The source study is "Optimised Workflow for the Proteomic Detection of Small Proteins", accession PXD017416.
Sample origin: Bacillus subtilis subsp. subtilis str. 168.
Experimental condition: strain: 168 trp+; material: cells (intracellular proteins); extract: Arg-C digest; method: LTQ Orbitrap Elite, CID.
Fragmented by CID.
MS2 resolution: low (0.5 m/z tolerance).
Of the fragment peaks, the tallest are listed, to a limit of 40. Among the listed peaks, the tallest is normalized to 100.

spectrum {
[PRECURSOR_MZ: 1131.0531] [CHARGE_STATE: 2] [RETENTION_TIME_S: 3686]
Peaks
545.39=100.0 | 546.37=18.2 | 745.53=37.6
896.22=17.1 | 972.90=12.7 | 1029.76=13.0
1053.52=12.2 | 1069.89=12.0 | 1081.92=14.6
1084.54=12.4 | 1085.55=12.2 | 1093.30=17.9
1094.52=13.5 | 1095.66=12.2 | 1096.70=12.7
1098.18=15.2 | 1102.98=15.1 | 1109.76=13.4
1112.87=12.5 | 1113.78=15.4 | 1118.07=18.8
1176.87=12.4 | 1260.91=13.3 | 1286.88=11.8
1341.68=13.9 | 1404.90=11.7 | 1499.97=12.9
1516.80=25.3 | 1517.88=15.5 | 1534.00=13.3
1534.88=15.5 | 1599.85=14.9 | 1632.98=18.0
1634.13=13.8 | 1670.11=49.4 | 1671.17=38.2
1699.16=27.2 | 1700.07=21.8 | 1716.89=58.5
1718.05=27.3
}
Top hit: MADPTIVEEVM(ox)NAVSIPVMAK
Confidence in the match: probable
Close rivals: n/a
Mods: oxidation on M11; Molecular formula: C97H165N23O32S3; Calculated monoisotopic mass: 2260.1153 Da; Precursor error: -10.5 ppm; Share of listed intensity explained: 43%; Protein match: Pyridoxal 5'-phosphate synthase subunit PdxS (pdxS, P37527); Residues the ladder does not order: M1-D3, P4-I6, V7-E8, E9-M11, N12-V14, S15-I16, P17-K21
Fragment assignments: y5 545.39 | b16 1716.89 | y7 745.53 | b16 M+1 1718.05 | b14 1516.80 | y5 M+1 546.37 | y15 1632.98 | b14 M+1 1517.88 | y15 M+1 1634.13 | y10 1029.76 | y18 2+ 972.90 | y13 1404.90